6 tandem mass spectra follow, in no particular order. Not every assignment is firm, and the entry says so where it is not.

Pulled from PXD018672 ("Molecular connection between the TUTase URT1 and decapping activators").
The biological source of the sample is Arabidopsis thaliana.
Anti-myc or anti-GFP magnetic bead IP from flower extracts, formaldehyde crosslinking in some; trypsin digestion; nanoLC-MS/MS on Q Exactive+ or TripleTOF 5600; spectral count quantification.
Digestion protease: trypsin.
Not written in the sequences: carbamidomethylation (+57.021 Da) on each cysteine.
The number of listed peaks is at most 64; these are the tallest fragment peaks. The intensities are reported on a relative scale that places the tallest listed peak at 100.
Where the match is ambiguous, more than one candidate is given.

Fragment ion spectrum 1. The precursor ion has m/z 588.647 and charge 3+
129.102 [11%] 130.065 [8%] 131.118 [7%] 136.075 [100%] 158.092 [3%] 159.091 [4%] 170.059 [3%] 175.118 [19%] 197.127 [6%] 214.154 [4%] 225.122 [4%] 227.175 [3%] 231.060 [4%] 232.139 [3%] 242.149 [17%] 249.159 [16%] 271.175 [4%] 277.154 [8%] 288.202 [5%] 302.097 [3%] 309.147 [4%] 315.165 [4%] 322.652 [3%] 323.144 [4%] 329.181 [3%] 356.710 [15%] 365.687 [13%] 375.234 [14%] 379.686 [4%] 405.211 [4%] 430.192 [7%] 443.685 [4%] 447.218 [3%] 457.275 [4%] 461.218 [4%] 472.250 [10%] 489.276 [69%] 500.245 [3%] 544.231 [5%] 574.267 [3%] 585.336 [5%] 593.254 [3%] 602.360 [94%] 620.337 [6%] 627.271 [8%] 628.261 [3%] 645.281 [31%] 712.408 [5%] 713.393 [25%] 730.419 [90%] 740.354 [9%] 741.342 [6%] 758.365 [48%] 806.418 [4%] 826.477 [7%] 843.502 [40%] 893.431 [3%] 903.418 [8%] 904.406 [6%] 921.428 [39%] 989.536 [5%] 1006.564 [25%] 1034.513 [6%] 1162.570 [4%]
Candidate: VEMN(deam)VSFIIAGNISLR
Chance of being right: 55%
Fragment assignments:
- y1, 175.118
- y2, 288.202
- y3, 375.234
- y5, 602.360
- y7, 730.419
- y8, 843.502
- b8, 921.428
- b9, 1034.513
- b11, 1162.570
- y1-NH3, 158.092
- y2-NH3, 271.175
- y5-NH3, 585.336
- y7-H2O, 712.408
- y7-NH3, 713.393
- y7-H2O++, 356.710
- y8-NH3, 826.477
- b8-H2O, 903.418
- b8-NH3, 904.406
- internal-II, 227.175
- internal-IAG, 242.149
- internal-NIS, 315.165

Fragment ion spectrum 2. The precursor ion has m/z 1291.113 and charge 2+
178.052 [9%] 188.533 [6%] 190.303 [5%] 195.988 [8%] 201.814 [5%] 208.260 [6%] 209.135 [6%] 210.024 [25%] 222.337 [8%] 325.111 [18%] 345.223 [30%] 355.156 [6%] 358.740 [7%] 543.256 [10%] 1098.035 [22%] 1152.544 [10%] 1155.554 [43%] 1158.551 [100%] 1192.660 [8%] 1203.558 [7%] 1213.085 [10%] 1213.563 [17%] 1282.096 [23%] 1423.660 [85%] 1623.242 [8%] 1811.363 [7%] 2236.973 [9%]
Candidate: VGN(deam)DRHLICIEDPFETSHDLGR
Chance of being right: 85%
Calculated monoisotopic mass: 2580.2027 Da
Order not shown by the fragments: V1-G2, H6-D12, P13-D19, L20-R22
Fragment assignments:
- y3, 345.223
- y10, 1158.551
- y18++, 1098.035
- y19++, 1155.554
- y20++, 1213.085
- b5, 543.256
- b12, 1423.660
- b19, 2236.973
- precursor-H2O++, 1282.096

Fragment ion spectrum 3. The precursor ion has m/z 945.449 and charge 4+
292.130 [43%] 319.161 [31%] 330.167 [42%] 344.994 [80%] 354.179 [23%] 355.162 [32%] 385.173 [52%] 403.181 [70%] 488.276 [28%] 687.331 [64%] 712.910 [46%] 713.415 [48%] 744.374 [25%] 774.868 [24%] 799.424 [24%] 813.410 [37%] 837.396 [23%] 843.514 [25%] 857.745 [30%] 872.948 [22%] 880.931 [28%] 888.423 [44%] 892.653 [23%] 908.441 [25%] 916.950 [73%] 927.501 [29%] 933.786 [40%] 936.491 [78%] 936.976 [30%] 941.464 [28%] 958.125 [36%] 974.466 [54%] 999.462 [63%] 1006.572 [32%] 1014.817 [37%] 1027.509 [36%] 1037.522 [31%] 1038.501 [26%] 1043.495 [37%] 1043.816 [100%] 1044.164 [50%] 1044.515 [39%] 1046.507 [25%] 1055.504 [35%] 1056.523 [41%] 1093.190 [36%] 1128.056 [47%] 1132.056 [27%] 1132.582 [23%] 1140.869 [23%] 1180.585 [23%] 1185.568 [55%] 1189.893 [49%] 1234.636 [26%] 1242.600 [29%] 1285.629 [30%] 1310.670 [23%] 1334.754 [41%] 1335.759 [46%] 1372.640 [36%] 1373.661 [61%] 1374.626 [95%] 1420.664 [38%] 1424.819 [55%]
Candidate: LVFGSFSGDATQSLNGLHN(deam)GNLKYDSNQHEQLMR
Chance of being right: 80%
Fragment assignments:
- y6, 813.410
- y7, 941.464
- y8, 1055.504
- y11, 1420.664
- y12++, 774.868
- y14++, 888.423
- y15++, 916.950
- y16++, 974.466
- y19++, 1128.056
- y28+++, 1043.495
- y5-NH3++, 330.167
- y8-H2O, 1037.522
- y8-NH3, 1038.501
- y15-NH3++, 908.441

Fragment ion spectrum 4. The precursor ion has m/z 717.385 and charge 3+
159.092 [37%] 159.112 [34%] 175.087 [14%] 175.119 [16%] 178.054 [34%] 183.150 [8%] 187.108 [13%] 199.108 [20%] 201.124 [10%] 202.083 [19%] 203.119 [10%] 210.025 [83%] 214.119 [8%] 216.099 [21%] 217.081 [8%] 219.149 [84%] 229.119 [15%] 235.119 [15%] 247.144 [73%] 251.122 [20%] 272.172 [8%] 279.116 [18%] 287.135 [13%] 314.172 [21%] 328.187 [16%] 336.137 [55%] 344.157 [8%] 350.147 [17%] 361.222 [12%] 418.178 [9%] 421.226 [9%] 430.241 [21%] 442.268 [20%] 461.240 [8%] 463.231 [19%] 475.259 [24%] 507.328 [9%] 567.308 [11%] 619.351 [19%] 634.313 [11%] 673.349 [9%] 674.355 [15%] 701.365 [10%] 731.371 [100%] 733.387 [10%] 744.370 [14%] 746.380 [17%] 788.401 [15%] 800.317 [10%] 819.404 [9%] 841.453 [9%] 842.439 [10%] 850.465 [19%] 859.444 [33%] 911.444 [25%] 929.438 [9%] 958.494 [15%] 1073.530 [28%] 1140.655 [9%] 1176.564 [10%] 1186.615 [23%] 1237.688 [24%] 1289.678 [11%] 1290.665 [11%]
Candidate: FMGIPHDLPPALKPGTDVSR as its M+2 isotope
Chance of being right: 99%
Calculated monoisotopic mass: 2147.1197 Da
Order not shown by the fragments: F1-M2, P5-L8, P10-A11, G15-D17, V18-S19
Fragment assignments:
- y1, 175.119
- y3, 361.222
- y6, 634.313
- y7, 731.371
- y8++, 430.241
- y11, 1140.655
- y12, 1237.688
- y12++, 619.351
- y16++, 850.465
- b2, 279.116
- b3, 336.137
- b8, 911.444
- b11, 1176.564
- b12, 1289.678
- y8-H2O, 841.453
- y8-NH3, 842.439
- y8-H2O++, 421.226
- a2, 251.122
- internal-PHD, 350.147
- internal-IPHD, 463.231
- internal-PPALK, 507.328

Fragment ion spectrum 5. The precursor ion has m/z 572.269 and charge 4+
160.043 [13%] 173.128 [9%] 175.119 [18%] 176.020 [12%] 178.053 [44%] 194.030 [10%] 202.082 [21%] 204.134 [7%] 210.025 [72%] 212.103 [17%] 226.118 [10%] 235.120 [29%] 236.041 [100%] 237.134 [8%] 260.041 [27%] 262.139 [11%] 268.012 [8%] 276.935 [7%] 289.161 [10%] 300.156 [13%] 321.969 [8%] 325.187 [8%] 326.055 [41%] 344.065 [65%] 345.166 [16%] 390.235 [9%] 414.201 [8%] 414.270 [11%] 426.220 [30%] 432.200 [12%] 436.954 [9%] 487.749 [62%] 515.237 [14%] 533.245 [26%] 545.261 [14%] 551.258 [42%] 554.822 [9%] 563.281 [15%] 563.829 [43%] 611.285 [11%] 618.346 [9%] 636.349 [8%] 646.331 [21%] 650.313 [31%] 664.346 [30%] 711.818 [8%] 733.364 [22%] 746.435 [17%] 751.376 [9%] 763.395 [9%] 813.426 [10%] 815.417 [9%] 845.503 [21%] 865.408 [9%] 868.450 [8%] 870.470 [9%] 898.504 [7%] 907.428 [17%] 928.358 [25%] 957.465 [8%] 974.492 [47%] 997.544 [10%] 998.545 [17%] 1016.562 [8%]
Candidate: HPQSTLSNSNMDPNLSHHRN
Chance of being right: 99%
Calculated monoisotopic mass: 2285.0356 Da
Specificity: one end was not made by the enzyme
Order not shown by the fragments: H1-P2, Q3-T5, S9-M11, P13-N14, R19-N20
Fragment assignments:
- y2, 289.161
- y3, 426.220
- y4, 563.281
- y5, 650.313
- y6, 763.395
- y8, 974.492
- y8++, 487.749
- y9++, 545.261
- b2, 235.120
- b5, 551.258
- b6, 664.346
- b7, 751.376
- b8, 865.408
- y8-NH3, 957.465
- b3-H2O, 345.166
- b4-H2O, 432.200
- b5-H2O, 533.245
- b6-H2O, 646.331
- b7-H2O, 733.364
- a6, 636.349
- internal-PNL, 325.187
- internal-PQST, 414.201

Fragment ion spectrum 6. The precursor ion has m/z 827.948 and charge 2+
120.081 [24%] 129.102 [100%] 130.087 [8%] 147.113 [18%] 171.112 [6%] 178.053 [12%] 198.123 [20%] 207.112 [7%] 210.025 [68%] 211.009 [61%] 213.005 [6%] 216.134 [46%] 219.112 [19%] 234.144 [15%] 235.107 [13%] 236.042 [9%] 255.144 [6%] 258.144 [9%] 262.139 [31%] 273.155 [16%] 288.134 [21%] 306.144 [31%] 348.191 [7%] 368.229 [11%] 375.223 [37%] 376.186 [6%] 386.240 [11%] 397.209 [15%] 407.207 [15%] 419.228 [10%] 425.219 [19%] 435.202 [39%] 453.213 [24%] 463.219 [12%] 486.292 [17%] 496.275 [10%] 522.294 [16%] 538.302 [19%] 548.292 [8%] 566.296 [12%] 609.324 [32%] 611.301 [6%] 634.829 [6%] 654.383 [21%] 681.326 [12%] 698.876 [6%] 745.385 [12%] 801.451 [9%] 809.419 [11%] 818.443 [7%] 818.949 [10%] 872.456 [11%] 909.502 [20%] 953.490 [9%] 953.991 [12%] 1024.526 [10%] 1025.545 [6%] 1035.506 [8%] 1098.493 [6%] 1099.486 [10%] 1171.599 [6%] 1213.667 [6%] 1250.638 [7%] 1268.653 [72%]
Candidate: IGSKPFN(deam)GKLDVYSK as its M+1 isotope
Chance of being right: 90%
Calculated monoisotopic mass: 1652.8774 Da
Order not shown by the fragments: I1-G2, G8-L10
Fragment assignments:
- y1, 147.113
- y2, 234.144
- y3, 397.209
- y4, 496.275
- y5, 611.301
- y8, 909.502
- y9, 1024.526
- y10, 1171.599
- y11, 1268.653
- y11++, 634.829
- y12++, 698.876
- b2, 171.112
- b3, 258.144
- b4, 386.240
- b7, 745.385
- b10++, 522.294
- y1-H2O, 129.102
- y1-NH3, 130.087
- y2-H2O, 216.134
- y11-H2O, 1250.638
- b4-H2O, 368.229
- precursor-H2O++, 818.443
- internal-GSK-H2O, 255.144
- internal-GSK, 273.155
- immonium F, 120.081
- precursor-H2O++ M+1, 818.949